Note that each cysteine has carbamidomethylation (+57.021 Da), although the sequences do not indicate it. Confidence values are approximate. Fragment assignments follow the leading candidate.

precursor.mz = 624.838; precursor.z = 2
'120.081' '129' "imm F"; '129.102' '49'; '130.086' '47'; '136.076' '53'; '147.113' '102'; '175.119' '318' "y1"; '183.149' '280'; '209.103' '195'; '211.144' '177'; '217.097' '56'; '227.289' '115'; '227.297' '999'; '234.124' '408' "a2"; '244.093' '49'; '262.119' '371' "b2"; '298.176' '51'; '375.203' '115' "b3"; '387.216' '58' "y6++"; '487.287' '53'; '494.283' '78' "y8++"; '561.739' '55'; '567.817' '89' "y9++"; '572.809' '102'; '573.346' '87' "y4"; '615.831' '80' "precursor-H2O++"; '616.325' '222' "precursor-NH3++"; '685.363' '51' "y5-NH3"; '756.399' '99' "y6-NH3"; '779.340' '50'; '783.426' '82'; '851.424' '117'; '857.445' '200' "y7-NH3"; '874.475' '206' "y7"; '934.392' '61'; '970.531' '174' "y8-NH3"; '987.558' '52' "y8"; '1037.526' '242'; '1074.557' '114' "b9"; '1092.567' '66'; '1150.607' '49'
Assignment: NFITAEELRR
Reliability: secure, 99%
PTMs: none
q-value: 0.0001
Observed mass: 1247.661 Da

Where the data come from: The sample was sourced from Homo sapiens. Cleavage enzyme: trypsin. Spectra from Orbitrap Exploris 480, fragmentation method HCD.